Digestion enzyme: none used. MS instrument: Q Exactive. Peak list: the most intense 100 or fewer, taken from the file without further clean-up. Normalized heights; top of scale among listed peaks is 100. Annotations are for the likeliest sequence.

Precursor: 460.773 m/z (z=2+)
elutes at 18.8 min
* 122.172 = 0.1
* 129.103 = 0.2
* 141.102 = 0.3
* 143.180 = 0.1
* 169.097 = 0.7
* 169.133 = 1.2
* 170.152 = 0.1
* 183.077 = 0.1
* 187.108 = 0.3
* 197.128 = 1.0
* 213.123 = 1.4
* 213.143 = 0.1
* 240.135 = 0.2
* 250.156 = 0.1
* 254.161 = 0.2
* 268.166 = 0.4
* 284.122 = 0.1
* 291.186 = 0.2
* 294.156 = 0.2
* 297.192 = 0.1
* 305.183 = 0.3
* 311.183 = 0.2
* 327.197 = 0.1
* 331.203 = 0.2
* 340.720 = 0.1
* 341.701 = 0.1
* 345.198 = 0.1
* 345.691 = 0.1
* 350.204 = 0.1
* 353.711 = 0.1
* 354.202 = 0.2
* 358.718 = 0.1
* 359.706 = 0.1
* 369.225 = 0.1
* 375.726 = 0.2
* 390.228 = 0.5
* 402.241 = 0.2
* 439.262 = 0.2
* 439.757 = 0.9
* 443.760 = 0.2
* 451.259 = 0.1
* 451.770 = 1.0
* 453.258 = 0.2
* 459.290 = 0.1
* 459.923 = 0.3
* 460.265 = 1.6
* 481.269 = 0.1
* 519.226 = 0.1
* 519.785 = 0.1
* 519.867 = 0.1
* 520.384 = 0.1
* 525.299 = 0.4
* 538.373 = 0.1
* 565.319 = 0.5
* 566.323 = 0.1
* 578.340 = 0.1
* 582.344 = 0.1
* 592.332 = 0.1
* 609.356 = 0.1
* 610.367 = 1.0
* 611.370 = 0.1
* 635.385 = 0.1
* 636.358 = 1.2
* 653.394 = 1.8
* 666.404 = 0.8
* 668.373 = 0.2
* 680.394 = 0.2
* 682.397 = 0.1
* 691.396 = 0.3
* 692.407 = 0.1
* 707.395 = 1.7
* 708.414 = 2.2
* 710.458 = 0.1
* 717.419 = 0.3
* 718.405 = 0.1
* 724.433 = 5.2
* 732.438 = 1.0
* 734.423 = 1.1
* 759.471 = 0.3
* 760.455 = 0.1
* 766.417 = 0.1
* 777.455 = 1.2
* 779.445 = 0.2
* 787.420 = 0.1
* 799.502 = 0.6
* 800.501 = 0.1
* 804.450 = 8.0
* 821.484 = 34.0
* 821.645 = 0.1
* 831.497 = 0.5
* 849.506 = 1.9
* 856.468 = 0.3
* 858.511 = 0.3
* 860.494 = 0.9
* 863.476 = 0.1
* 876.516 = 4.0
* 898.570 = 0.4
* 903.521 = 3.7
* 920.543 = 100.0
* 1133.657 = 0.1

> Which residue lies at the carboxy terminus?
That is proline (P).

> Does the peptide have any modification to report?
No, nothing to report.

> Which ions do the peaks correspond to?
ion	m/z
a2	169.133
b2	197.128
y2	213.123
int PAA	240.135
b3-H2O	250.156
b3	268.166
y6²⁺	327.197
y7-NH3²⁺	354.202
y3	369.225
parent-H2O²⁺	451.770
y5-NH3	565.319
y5-NH3 iso1	566.323
y5	582.344
y6-NH3	636.358
y6	653.394
b7-NH3	691.396
y7-NH3	707.395
y7	724.433
y8-NH3	804.450
y8	821.484

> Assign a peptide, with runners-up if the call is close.
VPAAGRRPP (confidence 99%)

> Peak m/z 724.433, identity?
The ion at m/z 724.433 is y7, corresponding to the last 7 residues (AAGRRPP), charge 1+.

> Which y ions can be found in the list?
y2, y3, y5, y6, y7 and y8.

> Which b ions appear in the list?
b2 and b3.

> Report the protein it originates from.
Thioredoxin domain-containing protein 15 (TXNDC15, Q96J42), residues 2 to 10.